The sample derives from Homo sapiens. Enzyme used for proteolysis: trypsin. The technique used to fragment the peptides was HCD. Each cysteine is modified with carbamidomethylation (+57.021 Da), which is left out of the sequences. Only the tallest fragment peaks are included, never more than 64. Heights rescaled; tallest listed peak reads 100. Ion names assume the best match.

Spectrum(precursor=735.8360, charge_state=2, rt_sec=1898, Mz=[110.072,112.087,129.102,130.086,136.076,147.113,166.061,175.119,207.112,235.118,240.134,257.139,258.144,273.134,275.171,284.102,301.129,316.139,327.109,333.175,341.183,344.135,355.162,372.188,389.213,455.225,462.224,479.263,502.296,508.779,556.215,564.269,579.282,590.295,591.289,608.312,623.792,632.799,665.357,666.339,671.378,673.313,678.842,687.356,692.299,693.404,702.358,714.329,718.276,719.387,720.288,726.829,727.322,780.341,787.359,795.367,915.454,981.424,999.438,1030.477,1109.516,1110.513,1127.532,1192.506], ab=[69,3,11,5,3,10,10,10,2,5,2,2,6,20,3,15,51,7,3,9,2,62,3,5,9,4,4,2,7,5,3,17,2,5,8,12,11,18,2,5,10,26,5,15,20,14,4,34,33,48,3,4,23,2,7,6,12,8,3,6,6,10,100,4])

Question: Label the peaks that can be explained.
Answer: 147.113 [y1 +K], 333.175 [y3 +GE], 673.313 [y6 +PNE], 787.359 [y7 +N], 915.454 [y8 +K], 1030.477 [y9 +D], 1127.532 [y10 +P], 564.269 [y10^2], 632.799 [y11^2 +H], 344.135 [b2 +(carb)-YH], 556.215 [b4 +PD], 129.102 [y1-H2O], 130.086 [y1-NH3], 258.144 [y2-H2O], 1109.516 [y10-H2O], 1110.513 [y10-NH3], 623.792 [y11-H2O^2], 780.341 [b6-H2O], 316.139 [a2], 726.829 [precursor-H2O^2], 727.322 [precursor-NH3^2], 235.118 [int HP], 341.183 [int PDK], 455.225 [int PDKN], 110.072 [immonium H], 136.076 [immonium Y]

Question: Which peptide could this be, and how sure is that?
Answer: (carb)-YHPDKNPNEGEK (confidence 0.99)